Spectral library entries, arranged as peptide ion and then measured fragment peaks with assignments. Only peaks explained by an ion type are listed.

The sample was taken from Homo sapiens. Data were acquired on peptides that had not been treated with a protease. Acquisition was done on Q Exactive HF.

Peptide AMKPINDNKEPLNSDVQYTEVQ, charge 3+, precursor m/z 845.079
<peaks>
1351.678 = 161 (b12)
1141.569 = 276 (b10)
1136.042 = 150 (b20-NH3++)
1124.536 = 146 (b10-NH3)
1123.551 = 171 (b10-H2O)
1080.007 = 154 (b19++)
1071.000 = 229 (b19-H2O++)
1029.485 = 204 (b18++)
947.967 = 701 (b17++)
939.942 = 133 (y16++)
939.459 = 291 (b17-NH3++)
884.434 = 500 (b8)
875.426 = 192 (b16-NH3++)
834.405 = 538 (b15++)
825.403 = 133 (y14++)
770.386 = 200 (b7)
768.374 = 172 (b14-NH3++)
733.363 = 134 (b13++)
676.350 = 114 (b12++)
571.286 = 155 (b10++)
541.311 = 132 (b5)
527.247 = 186 (int(PLNSD))
440.216 = 133 (int(PIND))
325.189 = 145 (int(PIN))
246.145 = 1000 (y2)
231.098 = 205 (int(TE))
</peaks>
Assignment confidence: high, 99%

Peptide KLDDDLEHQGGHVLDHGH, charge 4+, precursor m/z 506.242
<peaks>
833.370 = 142 (y15++)
677.337 = 238 (y6)
673.313 = 358 (b12++)
659.325 = 437 (y6-H2O)
604.785 = 202 (b11++)
597.289 = 298 (y11++)
594.269 = 161 (y16+++)
588.277 = 195 (y11-H2O++)
587.273 = 145 (b5)
578.269 = 662 (y5)
520.245 = 235 (y10-NH3++)
519.755 = 149 (y10-H2O++)
501.990 = 189 (p-NH3++++)
465.183 = 411 (y4)
398.526 = 148 (y11+++)
350.156 = 585 (y3)
213.097 = 554 (y2)
156.076 = 1000 (y1)
</peaks>
Assignment confidence: high, 99%